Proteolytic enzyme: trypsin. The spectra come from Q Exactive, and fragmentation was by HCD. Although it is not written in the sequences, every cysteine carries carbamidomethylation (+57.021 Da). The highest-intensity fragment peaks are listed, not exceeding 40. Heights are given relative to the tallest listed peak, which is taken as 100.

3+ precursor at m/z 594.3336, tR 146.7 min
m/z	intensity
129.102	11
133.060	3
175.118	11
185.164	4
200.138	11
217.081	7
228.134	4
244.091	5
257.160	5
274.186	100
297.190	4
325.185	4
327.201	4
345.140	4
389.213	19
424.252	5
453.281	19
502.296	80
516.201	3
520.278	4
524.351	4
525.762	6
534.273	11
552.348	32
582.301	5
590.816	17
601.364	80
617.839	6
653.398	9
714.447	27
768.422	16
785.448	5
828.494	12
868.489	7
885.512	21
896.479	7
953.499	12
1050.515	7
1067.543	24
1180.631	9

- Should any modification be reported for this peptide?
  No modification to report.

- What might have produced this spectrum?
  KAGPVVTDQGNLVLDVR (0.99)

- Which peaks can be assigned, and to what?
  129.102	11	unassigned
133.060	3	unassigned
175.118	11	y1
185.164	4	unassigned
200.138	11	b2
217.081	7	internal TD
228.134	4	internal NL
244.091	5	internal DQ
257.160	5	b3
274.186	100	y2
297.190	4	unassigned
325.185	4	internal AGPV
327.201	4	b7++
345.140	4	internal TDQ
389.213	19	y3
424.252	5	unassigned
453.281	19	b5
502.296	80	y4
516.201	3	unassigned
520.278	4	unassigned
524.351	4	a6
525.762	6	b11-NH3++
534.273	11	b11++
552.348	32	b6
582.301	5	b12-NH3++
590.816	17	b12++
601.364	80	y5
617.839	6	unassigned
653.398	9	b7
714.447	27	y6
768.422	16	b8
785.448	5	unassigned
828.494	12	y7
868.489	7	y8-NH3
885.512	21	y8
896.479	7	b9
953.499	12	b10
1050.515	7	b11-NH3
1067.543	24	b11
1180.631	9	b12

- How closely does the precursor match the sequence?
  Theoretical m/z = 594.3354, thus error = -3.0 ppm.